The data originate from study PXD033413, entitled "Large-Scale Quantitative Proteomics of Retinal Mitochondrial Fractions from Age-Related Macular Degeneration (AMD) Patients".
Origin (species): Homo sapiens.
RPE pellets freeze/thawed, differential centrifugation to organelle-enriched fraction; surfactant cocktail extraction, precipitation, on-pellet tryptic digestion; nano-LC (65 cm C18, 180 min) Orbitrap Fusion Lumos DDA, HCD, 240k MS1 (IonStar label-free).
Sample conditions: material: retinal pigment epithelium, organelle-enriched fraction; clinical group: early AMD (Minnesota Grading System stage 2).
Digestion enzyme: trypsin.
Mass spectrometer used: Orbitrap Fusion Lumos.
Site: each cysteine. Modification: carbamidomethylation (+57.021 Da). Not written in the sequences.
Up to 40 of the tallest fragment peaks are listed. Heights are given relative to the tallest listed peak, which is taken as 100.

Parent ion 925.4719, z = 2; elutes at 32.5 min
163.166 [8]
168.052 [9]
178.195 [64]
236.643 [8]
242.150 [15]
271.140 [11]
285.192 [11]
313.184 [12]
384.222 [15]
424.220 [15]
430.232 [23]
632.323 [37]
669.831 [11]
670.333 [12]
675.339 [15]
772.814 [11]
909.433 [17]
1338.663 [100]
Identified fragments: y14 at 1338.663, y4 at 430.232, b3 at 242.150, b5 at 384.222, PPAAS internal at 424.220, b4 at 313.184, y14++ isotope at 670.333, AAQ internal at 271.140, y14++ at 669.831, a4 at 285.192
Putative IDs:
  AGLAAQPPAASQGAQTPGEK (confidence 90%)
Modifications: none
Error: -2.0 ppm
Share of listed intensity explained: 57%
Cleavages seen: 5 of 19
From protein: SAYSvFN domain-containing protein 1 (SAYSD1, Q9NPB0)
Protein positions: 15-34
Organism: Homo sapiens
Neutral mass: 1848.929 Da